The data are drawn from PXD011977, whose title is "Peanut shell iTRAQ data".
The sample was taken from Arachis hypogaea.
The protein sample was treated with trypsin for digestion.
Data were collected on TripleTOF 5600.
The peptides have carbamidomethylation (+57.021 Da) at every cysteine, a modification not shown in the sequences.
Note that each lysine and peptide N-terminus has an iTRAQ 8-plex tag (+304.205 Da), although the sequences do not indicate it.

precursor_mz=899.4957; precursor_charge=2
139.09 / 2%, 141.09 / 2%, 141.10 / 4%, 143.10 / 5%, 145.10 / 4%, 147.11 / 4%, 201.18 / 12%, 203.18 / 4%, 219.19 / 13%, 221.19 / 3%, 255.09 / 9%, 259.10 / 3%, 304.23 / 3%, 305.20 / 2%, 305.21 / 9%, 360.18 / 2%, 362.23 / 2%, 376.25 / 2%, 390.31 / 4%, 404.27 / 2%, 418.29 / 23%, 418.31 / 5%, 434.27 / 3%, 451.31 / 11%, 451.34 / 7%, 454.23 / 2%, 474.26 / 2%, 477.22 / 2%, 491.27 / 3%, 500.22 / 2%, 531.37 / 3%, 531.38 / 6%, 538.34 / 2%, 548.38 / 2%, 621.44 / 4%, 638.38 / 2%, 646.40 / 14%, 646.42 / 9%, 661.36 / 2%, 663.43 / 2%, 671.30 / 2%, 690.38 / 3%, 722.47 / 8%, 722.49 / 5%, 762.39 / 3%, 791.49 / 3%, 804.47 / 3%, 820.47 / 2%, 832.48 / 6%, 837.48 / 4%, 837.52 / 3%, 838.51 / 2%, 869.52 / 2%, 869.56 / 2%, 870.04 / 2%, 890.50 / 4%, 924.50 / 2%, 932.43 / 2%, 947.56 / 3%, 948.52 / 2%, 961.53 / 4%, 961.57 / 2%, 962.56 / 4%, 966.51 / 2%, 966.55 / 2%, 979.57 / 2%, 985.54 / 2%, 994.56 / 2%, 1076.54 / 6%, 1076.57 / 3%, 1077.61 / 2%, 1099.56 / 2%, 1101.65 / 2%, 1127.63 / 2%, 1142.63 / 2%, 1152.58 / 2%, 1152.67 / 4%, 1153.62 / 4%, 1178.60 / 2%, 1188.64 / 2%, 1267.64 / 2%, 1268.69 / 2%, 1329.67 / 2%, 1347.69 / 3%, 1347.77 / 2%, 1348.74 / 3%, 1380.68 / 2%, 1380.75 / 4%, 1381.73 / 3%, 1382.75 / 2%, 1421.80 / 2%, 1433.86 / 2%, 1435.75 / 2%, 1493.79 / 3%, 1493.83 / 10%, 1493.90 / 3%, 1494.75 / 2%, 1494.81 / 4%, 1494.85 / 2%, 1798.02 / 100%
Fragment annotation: 451.31 [y1 +K] | 722.47 [y4 +TAV] | 966.55 [y6 +EN[Deamidated]] | 1267.64 [y8 +DW] | 1380.75 [y9 +I] | 418.29 [b1 +I] | 531.38 [b2 +I] | 646.40 [b3 +D] | 832.48 [b4 +W] | 961.53 [b5 +E] | 1076.54 [b6 +N[Deamidated]] | 1347.69 [b9 +TAV] | 820.47 [y5-NH3] | 948.52 [y6-H2O] | 1329.67 [b9-H2O] | 390.31 [a1] | 890.50 [precursor-H2O^2] | 305.21 [cleaved tag]
Candidate sequences:
1) IIDWEN[Deamidated]TAVK (0.99)
Chemical formula: C68[13C]14H132N18[15N]2O24 | Error: -20.3 ppm | Matched intensity: 24% | Observed mass: 1796.977 Da